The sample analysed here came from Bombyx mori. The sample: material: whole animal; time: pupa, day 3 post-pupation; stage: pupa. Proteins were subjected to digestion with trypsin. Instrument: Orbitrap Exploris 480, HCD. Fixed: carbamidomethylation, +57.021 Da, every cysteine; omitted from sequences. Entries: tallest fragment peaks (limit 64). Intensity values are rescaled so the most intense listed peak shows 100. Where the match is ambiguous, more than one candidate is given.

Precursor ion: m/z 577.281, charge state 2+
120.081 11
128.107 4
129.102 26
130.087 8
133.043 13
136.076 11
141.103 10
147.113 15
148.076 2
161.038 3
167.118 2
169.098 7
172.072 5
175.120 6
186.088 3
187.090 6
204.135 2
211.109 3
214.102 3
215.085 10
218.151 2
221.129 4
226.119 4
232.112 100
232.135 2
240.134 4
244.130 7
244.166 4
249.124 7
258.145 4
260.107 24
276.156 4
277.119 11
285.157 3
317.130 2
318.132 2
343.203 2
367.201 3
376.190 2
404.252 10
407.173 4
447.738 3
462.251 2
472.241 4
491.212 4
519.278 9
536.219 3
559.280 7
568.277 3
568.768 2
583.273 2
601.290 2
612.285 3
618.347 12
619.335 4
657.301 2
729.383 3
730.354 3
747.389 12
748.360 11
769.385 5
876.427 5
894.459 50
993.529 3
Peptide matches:
#1 CVFEVDKEK, 0.99
Molecular formula: C50H80N12O17S; Share of listed intensity explained: 69%; Bond coverage: 8 of 8; Species: Bombyx mori
Peak labels: {"imm F": 120.081, "y1-H2O": 129.102, "y1-NH3": 130.087, "a1": 133.043, "y1": 147.113, "a2": 232.112, "internal-DK": 244.130, "internal-FE-CO": 249.124, "y2-H2O": 258.145, "b2": 260.107, "y2": 276.156, "internal-FE": 277.119, "internal-VFE": 376.190, "y3": 404.252, "b3": 407.173, "y7²⁺": 447.738, "internal-EVDK": 472.241, "internal-FEVD": 491.212, "y4": 519.278, "b4": 536.219, "parent-H2O²⁺": 568.277, "parent-NH3²⁺": 568.768, "y5": 618.347, "y6-H2O": 729.383, "y6": 747.389, "y7": 894.459, "y8": 993.529}